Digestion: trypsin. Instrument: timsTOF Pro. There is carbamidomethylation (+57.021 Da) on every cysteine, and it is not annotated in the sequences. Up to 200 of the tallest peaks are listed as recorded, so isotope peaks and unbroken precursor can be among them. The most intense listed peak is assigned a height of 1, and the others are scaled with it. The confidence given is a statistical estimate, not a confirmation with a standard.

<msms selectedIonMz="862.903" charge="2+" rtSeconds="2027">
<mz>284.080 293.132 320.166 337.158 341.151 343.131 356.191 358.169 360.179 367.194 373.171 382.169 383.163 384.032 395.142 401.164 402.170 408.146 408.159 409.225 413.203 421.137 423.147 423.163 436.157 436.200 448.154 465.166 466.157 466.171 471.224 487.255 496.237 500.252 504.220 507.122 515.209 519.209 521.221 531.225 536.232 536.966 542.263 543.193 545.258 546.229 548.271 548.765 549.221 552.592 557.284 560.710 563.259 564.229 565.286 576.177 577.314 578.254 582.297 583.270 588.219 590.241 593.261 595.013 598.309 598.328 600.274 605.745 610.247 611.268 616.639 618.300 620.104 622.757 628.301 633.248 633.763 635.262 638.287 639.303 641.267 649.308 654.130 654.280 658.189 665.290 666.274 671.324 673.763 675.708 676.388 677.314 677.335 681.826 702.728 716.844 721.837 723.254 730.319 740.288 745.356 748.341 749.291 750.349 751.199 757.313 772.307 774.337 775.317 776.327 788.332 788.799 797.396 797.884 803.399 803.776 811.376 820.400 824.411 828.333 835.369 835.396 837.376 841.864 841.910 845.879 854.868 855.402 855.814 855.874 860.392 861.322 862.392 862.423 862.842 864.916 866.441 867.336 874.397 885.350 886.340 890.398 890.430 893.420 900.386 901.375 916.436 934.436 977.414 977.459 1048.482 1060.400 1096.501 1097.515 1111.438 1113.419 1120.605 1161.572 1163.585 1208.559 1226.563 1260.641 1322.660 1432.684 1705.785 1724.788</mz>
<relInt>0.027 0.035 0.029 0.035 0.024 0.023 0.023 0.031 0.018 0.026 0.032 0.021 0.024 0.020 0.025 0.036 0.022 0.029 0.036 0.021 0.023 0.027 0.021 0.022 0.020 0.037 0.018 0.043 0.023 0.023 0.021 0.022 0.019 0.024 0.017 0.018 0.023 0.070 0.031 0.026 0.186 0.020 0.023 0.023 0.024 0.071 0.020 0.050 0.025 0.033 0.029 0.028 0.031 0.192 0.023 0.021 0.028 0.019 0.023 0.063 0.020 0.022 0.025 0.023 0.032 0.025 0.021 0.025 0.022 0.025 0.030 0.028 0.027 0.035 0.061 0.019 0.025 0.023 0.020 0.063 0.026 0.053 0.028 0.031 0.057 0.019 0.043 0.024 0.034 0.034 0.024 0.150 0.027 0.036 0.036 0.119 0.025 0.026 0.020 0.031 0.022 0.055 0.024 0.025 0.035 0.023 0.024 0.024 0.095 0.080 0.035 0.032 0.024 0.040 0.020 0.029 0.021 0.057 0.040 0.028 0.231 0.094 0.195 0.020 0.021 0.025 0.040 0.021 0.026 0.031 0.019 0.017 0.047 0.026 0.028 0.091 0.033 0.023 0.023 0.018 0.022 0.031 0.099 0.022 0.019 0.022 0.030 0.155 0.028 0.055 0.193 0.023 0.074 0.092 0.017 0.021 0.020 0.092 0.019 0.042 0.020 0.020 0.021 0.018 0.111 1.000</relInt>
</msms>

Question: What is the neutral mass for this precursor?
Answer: From (m/z − 1.00728) × 2 we get 1723.791 Da.

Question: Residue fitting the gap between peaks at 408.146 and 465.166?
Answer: That is a gap of 57.020, so it matches glycine (G) (residue mass 57.021).

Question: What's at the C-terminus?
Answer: Arginine (R)

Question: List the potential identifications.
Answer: YEDGVLNVSANCIDR
Match confidence: very high, 99%

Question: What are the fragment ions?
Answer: y4+ 563.259, y6+ 748.341, y7+ 835.369, y8+ 934.436, y10+ 1161.572, y11+ 1260.641, y13+ 1432.684, y13++ 716.844, b3+ 408.146, b4+ 465.166, b5+ 564.229, b6+ 677.314, b8+ 890.430, b9+ 977.459, b10+ 1048.482, y4-H2O+ 545.258, y6-H2O+ 730.319, y8-H2O+ 916.436, b5-H2O+ 546.229, b7-NH3+ 774.337, a5+ 536.232, precursor+ 1724.788, int(EDGV) 401.164, b4+ isotope 466.171

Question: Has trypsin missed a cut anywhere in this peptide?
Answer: Count: 0.

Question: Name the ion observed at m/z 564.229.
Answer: The peak at m/z 564.229 belongs to b5+, i.e. the first 5 residues (YEDGV), charge 1+.